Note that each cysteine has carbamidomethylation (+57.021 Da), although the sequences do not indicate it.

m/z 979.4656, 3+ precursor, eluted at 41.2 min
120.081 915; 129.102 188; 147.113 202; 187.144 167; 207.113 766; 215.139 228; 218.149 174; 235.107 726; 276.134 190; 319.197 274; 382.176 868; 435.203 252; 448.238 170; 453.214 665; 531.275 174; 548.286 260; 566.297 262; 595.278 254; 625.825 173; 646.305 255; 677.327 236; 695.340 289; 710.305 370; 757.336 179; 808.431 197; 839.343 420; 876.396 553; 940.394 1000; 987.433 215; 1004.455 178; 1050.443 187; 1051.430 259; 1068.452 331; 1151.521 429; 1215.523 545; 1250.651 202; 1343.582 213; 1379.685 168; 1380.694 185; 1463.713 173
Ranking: {"SFFALELANKEETIQFQTEDM(ox)ETAK": "near certain, 99%"}
Molecular formula: C129H198N30O46S
Monoisotopic mass: 2935.3797 Da
Mass error: -1.6 ppm
Protein's organism: Homo sapiens
Interpreted peaks:
- 147.113: y1
- 218.149: y2
- 319.197: y3
- 448.238: y4
- 595.278: y5
- 710.305: y6
- 839.343: y7
- 940.394: y8
- 1068.452: y9
- 1215.523: y10
- 1343.582: y11
- 235.107: b2
- 382.176: b3
- 453.214: b4
- 566.297: b5
- 695.340: b6
- 808.431: b7
- 1250.651: b11
- 625.825: b11++
- 1379.685: b12
- 129.102: y1-H2O
- 531.275: y5-CH4SO
- 646.305: y6-CH4SO
- 876.396: y8-CH4SO
- 1004.455: y9-CH4SO
- 1050.443: y9-H2O
- 1051.430: y9-NH3
- 1151.521: y10-CH4SO
- 435.203: b4-H2O
- 548.286: b5-H2O
- 677.327: b6-H2O
- 1463.713: b13-NH3
- 207.113: a2
- 187.144: int TI-CO
- 215.139: int TI
- 276.134: int QF
- 120.081: Imm-F
- 1380.694: b12 13C

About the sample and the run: Digestion enzyme: trypsin. Instrument = Orbitrap Fusion.